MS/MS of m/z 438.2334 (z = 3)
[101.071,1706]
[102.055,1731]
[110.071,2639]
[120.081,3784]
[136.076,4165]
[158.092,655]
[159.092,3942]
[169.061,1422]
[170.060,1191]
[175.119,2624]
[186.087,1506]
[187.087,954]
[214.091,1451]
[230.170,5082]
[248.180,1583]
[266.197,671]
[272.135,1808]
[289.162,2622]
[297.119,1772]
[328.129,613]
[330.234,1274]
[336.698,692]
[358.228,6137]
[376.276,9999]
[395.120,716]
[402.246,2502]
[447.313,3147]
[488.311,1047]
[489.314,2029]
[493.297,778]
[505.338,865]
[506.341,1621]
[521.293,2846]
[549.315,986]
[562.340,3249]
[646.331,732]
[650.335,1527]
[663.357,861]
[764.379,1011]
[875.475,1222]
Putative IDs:
1. (+229.16)-QYENFINR, almost certain, 99%
Modifications: a TMT 6/10/11-plex tag on the N-terminus; Matched intensity: 50%; Source protein: Periplakin (PPL, O60437); Protein's organism: Homo sapiens; Measured neutral mass: 1311.678 Da
Assignments: y1 +R = 175.12, y2 +N = 289.16, y3 +I = 402.25, y4 +F = 549.32, y5 +N = 663.36, b1 +(+229.16)-Q = 358.23, b2 +Y = 521.29, b3 +E = 650.34, b4 +N = 764.38, y1-17 = 158.09, y2-17 = 272.14, y5-17 = 646.33, a1 = 330.23, a2 = 493.30, Imm-Q = 101.07, Imm-E = 102.06, Imm-F = 120.08, Imm-Y = 136.08, whole tag = 230.17

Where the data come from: The sample originates from Homo sapiens. Sample details: material: esophageal biopsy; multiplexed: Barrett's esophagus, paired adjacent normal and non-Barrett's control biopsies. Digestion enzyme: trypsin. Acquisition was done on Q Exactive HF-X. Fragment peaks have been charge-reduced to 1+ wherever their charge could be determined.